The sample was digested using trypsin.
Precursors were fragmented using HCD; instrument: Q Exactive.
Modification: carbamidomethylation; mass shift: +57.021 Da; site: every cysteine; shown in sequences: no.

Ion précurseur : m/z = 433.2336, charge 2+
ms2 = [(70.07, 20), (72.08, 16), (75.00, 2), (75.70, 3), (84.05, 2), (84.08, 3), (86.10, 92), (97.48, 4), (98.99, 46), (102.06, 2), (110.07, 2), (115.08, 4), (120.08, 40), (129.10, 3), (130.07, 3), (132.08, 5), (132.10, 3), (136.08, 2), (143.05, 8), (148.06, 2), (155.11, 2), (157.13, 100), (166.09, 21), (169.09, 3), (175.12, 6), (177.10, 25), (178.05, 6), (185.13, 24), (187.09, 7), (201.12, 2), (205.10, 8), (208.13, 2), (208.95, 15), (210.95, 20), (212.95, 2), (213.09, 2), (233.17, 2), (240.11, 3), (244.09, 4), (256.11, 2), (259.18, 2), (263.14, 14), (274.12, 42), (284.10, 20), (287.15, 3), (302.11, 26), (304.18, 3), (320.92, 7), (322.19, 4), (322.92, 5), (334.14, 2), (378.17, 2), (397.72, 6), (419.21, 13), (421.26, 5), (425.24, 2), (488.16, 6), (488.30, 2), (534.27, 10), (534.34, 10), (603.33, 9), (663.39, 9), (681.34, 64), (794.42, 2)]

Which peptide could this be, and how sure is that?
ALFRDPF, 99%

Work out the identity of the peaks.
157.13 → a2
86.10 → imm. L/I
681.34 → y5
120.08 → imm. F
185.13 → b2
166.09 → y1
70.07 → imm. P
263.14 → y2
419.21 → int FRD
534.27 → y4
603.33 → b5
397.72 → y6++
304.18 → int FR
378.17 → y3
794.42 → y6
213.09 → int DP
488.30 → b4

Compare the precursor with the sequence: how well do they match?
Theoretical m/z = 433.2320, thus error = +3.8 ppm.

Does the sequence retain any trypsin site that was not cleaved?
1, namely after R4.